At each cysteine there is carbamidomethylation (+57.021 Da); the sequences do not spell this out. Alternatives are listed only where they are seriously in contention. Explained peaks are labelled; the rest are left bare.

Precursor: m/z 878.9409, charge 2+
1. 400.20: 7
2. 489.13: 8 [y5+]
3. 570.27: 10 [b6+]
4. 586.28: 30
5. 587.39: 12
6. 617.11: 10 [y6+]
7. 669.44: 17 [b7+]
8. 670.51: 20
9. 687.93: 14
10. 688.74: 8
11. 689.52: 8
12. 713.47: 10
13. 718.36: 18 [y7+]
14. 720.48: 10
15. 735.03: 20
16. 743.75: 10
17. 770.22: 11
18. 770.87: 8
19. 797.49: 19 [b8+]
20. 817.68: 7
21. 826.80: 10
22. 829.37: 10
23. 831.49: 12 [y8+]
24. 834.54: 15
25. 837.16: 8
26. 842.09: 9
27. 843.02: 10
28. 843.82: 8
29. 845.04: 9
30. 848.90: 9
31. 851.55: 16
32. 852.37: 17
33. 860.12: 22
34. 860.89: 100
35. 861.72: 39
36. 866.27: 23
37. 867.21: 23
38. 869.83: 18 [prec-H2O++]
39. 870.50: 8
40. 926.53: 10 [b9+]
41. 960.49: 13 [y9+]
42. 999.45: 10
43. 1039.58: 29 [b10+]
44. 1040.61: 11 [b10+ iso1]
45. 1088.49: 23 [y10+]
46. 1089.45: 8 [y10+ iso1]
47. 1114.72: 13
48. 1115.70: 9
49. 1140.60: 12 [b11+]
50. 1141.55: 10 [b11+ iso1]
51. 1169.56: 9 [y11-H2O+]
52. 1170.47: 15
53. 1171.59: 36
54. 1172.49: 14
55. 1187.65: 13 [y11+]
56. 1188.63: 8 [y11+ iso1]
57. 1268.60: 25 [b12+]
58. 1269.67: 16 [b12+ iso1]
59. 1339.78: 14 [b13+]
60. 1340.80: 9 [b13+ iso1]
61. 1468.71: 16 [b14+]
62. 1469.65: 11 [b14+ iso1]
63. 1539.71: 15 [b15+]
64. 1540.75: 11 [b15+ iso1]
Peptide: QAIDAAVQELTQAEAQA
Estimated confidence: 90%
Close rivals: AQIDAAVQELTQAEAQA 10%
Molecular formula: C73H121N21O29
Monoisotopic mass: 1755.8639 Da
Matched intensity: 38%
Backbone bonds with an ion: 10 of 16
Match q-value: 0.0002
Protein: Large ribosomal subunit protein uL4m (CHLRE_12g520400v5, A0A2K3D422)
Position in protein: 411-427
Taxon: Chlamydomonas reinhardtii
Observed mass: 1755.867 Da
Order not shown by the fragments: Q1-A6, Q16-A17

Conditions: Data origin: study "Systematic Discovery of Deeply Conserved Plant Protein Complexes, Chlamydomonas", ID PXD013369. Biological source: Chlamydomonas reinhardtii. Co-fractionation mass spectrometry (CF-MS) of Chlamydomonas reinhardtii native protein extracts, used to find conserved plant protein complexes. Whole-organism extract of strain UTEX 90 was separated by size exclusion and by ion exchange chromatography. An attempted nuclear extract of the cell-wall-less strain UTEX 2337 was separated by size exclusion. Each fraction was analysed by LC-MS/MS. Sample details: run type: fraction series; strain: UTEX 2337 (cell wall-less); material: whole cells; extract: nuclear extract (CelLytic PN kit); method: size exclusion fractionation (BioSep-SEC-s4000), Orbitrap Fusion; fraction: 14. Protease for the digest: trypsin. Low-resolution MS/MS; allow 0.5 m/z on fragment masses.